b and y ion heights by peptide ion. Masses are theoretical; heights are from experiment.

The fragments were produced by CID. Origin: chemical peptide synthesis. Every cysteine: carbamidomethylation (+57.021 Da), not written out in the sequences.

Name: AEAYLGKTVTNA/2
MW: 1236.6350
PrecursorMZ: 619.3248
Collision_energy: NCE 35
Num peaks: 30
201.087 9 b2
204.098 5 y2
272.124 10 b3
305.146 11 y3
317.182 1 y6²⁺
345.693 1 y7²⁺
367.198 3 b7²⁺
402.235 2 y8²⁺
404.214 4 y4
417.721 3 b8²⁺
435.187 12 b4
467.256 4 b9²⁺
483.766 2 y9²⁺
505.262 7 y5
517.779 7 b10²⁺
519.285 9 y10²⁺
548.271 44 b5
574.801 100 b11²⁺
583.806 11 y11²⁺
605.293 9 b6
633.357 8 y6
690.378 65 y7
733.388 7 b7
803.462 29 y8
834.436 7 b8
933.504 28 b9
966.525 11 y9
1034.552 20 b10
1037.563 10 y10
1148.595 2 b11

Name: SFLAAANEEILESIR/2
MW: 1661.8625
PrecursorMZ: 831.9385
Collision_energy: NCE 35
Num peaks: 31
235.108 2 b2
288.203 10 y2
348.192 17 b3
375.235 69 y3
419.229 15 b4
430.248 2 y7²⁺
490.266 21 b5
504.278 98 y4
561.303 22 b6
587.309 3 y10²⁺
617.362 100 y5
622.828 2 y11²⁺
658.346 23 y12²⁺
675.346 7 b7
714.888 42 y13²⁺
730.446 38 y6
788.422 8 y14²⁺
804.389 22 b8
859.488 58 y7
933.431 16 b9
988.531 40 y8
1046.515 40 b10
1102.574 97 y9
1159.599 41 b11
1173.611 94 y10
1244.648 62 y11
1288.642 44 b12
1315.685 30 y12
1375.674 8 b13
1428.769 3 y13
1488.758 4 b14

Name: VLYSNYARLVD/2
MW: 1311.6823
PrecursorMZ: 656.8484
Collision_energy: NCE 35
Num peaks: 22
213.160 2 b2
233.113 2 y2
346.197 2 y3
368.703 2 y6²⁺
376.223 1 b3
469.241 1 y8²⁺
484.253 28 b8²⁺
502.298 4 y4
540.795 95 b9²⁺
550.772 9 y9²⁺
573.336 5 y5
577.298 19 b5
590.330 100 b10²⁺
607.314 2 y10²⁺
736.399 3 y6
740.361 2 b6
811.398 2 b7
850.442 2 y7
937.474 4 y8
967.500 10 b8
1080.584 30 b9
1100.537 7 y9

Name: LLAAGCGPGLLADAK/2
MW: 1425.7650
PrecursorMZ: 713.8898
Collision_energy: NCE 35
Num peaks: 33
218.150 13 y2
227.175 25 b2
298.213 19 b3
333.177 13 y3
344.205 6 y7²⁺
369.250 31 b4
392.732 4 y8²⁺
404.214 24 y4
426.271 13 b5
501.258 4 y10²⁺
517.298 59 y5
529.769 37 y11²⁺
565.287 32 y12²⁺
586.302 50 b6
600.806 96 y13²⁺
630.382 15 y6
643.323 28 b7
657.348 56 y14²⁺
687.404 25 y7
740.376 4 b8
784.456 57 y8
797.397 10 b9
841.478 90 y9
910.482 44 b10
1001.508 41 y10
1023.566 24 b11
1058.530 100 y11
1094.603 31 b12
1129.567 62 y12
1200.604 43 y13
1209.630 41 b13
1280.667 13 b14
1313.688 4 y14

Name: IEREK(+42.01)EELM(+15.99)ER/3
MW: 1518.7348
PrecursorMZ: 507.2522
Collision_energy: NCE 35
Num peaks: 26
175.119 6 y1
226.102 1 y3²⁺
243.134 13 b2
282.644 11 y4²⁺
304.162 15 y2
347.165 4 y5²⁺
349.695 28 b5²⁺
399.235 7 b3
411.687 4 y6²⁺
414.217 56 b6²⁺
451.197 57 y3
478.738 72 b7²⁺
496.740 13 y7²⁺
528.278 8 b4
535.280 20 b8²⁺
561.261 3 y8²⁺
564.281 64 y4
608.798 8 b9²⁺
639.311 100 y9²⁺
673.319 9 b10²⁺
693.324 51 y5
698.383 17 b5
703.833 94 y10²⁺
822.366 22 y6
827.426 15 b6
956.468 11 b7

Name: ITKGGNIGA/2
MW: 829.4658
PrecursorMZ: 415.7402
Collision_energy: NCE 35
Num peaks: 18
147.076 28 y2
215.139 34 b2
229.142 5 b5²⁺
260.160 9 y3
286.164 2 b6²⁺
343.234 15 b3
359.198 3 y8²⁺
371.216 57 b8²⁺
374.203 4 y4
400.255 12 b4
431.225 2 y5
457.277 2 b5
488.246 12 y6
571.320 13 b6
616.341 100 y7
684.404 49 b7
717.389 33 y8
741.425 7 b8

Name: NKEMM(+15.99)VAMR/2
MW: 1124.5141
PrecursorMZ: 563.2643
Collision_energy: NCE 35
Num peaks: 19
175.119 6 y1
243.145 14 b2
306.159 6 y2
372.188 21 b3
375.170 2 b6²⁺
377.197 11 y3
410.688 3 b7²⁺
442.195 4 y7²⁺
476.265 18 y4
503.228 11 b4
506.243 43 y8²⁺
623.300 17 y5
650.264 4 b5
749.332 7 b6
754.341 70 y6
820.369 12 b7
883.383 100 y7
951.410 9 b8
1011.478 2 y8

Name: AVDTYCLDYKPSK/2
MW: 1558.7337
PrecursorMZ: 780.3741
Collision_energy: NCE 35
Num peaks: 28
234.145 3 y2
286.140 1 b3
331.198 77 y3
369.195 12 y6²⁺
387.187 5 b4
425.737 3 y7²⁺
459.293 31 y4
505.752 12 y8²⁺
550.251 7 b5
587.284 11 y9²⁺
615.279 8 b10²⁺
622.356 100 y5
637.808 45 y10²⁺
695.321 80 y11²⁺
707.321 3 b12²⁺
710.281 8 b6
737.383 59 y6
744.856 12 y12²⁺
823.365 14 b7
850.467 32 y7
938.392 43 b8
1010.498 93 y8
1101.456 38 b9
1173.561 34 y9
1229.551 11 b10
1274.609 18 y10
1389.635 23 y11
1413.635 4 b12

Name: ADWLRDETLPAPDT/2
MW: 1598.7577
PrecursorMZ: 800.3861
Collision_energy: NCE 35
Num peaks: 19
332.145 32 y3
403.182 2 y4
500.235 54 y5
599.299 1 b10²⁺
613.319 7 y6
614.314 3 y11²⁺
634.817 3 b11²⁺
642.336 2 b5
683.344 3 b12²⁺
714.367 2 y7
740.857 17 b13²⁺
757.363 3 b6
764.868 2 y13²⁺
886.405 3 b7
987.453 8 b8
1100.537 100 b9
1114.537 1 y10
1197.590 2 b10
1268.627 35 b11

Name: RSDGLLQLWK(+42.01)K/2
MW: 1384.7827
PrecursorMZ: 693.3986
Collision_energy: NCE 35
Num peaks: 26
244.140 5 b2
317.218 32 y2
359.167 63 b3
385.711 2 b7²⁺
416.189 2 b4
442.253 1 b8²⁺
485.808 2 y7²⁺
503.298 34 y3
514.319 2 y8²⁺
529.273 13 b5
535.293 4 b9²⁺
571.832 3 y9²⁺
615.348 3 y10²⁺
616.382 22 y4
620.346 22 b10²⁺
642.357 23 b6
744.440 8 y5
770.416 36 b7
857.524 9 y6
883.500 53 b8
970.608 2 y7
1027.630 100 y8
1069.579 70 b9
1142.657 10 y9
1229.689 4 y10
1239.684 41 b10

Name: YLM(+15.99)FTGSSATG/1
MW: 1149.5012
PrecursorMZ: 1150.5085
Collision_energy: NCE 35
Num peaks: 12
424.190 3 b3
571.258 3 b4
580.257 8 y7
672.306 19 b5
727.326 17 y8
729.328 18 b6
816.360 24 b7
874.361 21 y9
903.392 31 b8
974.429 83 b9
987.445 1 y10
1075.476 100 b10

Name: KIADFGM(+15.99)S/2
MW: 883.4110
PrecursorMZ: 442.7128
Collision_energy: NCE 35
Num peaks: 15
214.629 4 b4²⁺
242.186 9 b2
253.085 8 y2
288.163 2 b5²⁺
310.107 23 y3
313.223 31 b3
390.191 100 b7²⁺
428.250 60 b4
457.175 36 y4
572.202 32 y5
575.319 38 b5
632.340 23 b6
643.239 15 y6
756.323 2 y7
779.376 62 b7

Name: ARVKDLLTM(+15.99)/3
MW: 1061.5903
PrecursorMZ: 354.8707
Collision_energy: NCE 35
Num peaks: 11
166.053 21 y1
228.146 2 b2
267.101 17 y2
285.672 1 b5²⁺
327.214 100 b3
342.214 9 b6²⁺
380.185 2 y3
398.756 40 b7²⁺
449.279 38 b8²⁺
455.309 5 b4
493.269 2 y4